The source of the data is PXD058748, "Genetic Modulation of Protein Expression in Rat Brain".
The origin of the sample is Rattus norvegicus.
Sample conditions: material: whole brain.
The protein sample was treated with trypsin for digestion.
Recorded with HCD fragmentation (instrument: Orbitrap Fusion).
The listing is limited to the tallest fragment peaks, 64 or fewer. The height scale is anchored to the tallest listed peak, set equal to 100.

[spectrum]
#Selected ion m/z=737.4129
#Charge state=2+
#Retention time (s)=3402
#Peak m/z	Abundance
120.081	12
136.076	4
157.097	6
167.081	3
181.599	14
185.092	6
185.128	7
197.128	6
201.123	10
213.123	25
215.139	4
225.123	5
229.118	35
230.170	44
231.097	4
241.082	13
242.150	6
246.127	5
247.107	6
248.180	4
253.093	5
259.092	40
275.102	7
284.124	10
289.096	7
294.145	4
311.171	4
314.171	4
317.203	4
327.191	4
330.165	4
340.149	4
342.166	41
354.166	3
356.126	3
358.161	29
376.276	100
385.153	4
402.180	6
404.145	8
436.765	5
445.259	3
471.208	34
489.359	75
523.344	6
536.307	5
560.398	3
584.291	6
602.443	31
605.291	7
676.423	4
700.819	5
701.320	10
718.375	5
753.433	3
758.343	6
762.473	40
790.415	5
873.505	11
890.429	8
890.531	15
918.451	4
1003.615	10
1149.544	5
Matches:
1. [Acetyl]-AVEELQC[Carbamidomethyl]IIK[TMT6plex], 99%
Molecular formula: C62[13C]4H113N14[15N]O20S | Calculated monoisotopic mass: 1472.8112 Da | Matched intensity: 73% | Bonds covered: 8 of 9 | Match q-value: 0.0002 | Protein match: FKBP-associated protein, isoform CRA_a (Glmn, A6KPI8) | Measured neutral mass: 1472.811 Da | Order not fixed by the main ion series: A1-V2
Marked peaks: 185.128 (a2+); 201.123 (internal-VE-CO); 213.123 (b2+); 229.118 (internal-VE); 230.170 (whole tag); 231.097 (internal-EE-CO); 241.082 (internal-EE-H2O); 242.150 (internal-LQ); 259.092 (internal-EE); 289.096 (internal-QC[Carbamidomethyl]); 314.171 (a3+); 340.149 (internal-VEE-H2O); 342.166 (b3+); 358.161 (internal-VEE); 376.276 (y1+); 402.180 (internal-LQC[Carbamidomethyl]); 471.208 (b4+); 489.359 (y2+); 584.291 (b5+); 602.443 (y3+); 762.473 (y4+); 873.505 (y5-NH3+); 890.531 (y5+); 1003.615 (y6+)